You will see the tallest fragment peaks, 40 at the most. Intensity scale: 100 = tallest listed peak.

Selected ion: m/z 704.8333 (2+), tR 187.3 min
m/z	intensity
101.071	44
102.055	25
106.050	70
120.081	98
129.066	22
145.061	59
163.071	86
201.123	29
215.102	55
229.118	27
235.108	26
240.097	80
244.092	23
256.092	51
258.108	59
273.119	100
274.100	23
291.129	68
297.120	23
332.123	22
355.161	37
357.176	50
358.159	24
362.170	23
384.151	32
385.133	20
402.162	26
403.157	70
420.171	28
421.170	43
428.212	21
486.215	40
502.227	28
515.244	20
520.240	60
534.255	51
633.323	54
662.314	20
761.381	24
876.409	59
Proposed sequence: VDFSALQDIEQGS [99%]
PTMs: none
Formula: C60H93N15O24
Precursor error: +0.2 ppm
Share of listed intensity explained: 77%
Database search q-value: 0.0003
Measured neutral mass: 1407.652 Da
What each peak is: [(273.119, "y3-H2O"), (120.081, "imm F"), (163.071, "y2"), (240.097, "internal EQ-H2O"), (106.050, "y1"), (291.129, "y3"), (520.240, "b5"), (145.061, "y2-H2O"), (258.108, "internal EQ"), (876.409, "b8"), (215.102, "b2"), (633.323, "b6"), (357.176, "internal LQD"), (101.071, "imm Q"), (421.170, "internal DFSA"), (201.123, "internal DI-CO"), (502.227, "b5-H2O"), (420.171, "y4"), (229.118, "internal DI"), (402.162, "y4-H2O"), (235.108, "internal FS"), (102.055, "imm E"), (358.159, "internal DIE"), (761.381, "b7"), (274.100, "y3-NH3"), (362.170, "b3"), (244.092, "internal QD"), (428.212, "internal ALQD"), (515.244, "y5-H2O")]

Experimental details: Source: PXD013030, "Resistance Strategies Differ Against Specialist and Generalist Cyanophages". Experimental condition: organism: Synechococcus; treatment: cyanophage infection. For digestion, trypsin was used. The peptide ions were fragmented by HCD; the mass spectrometer was Q Exactive.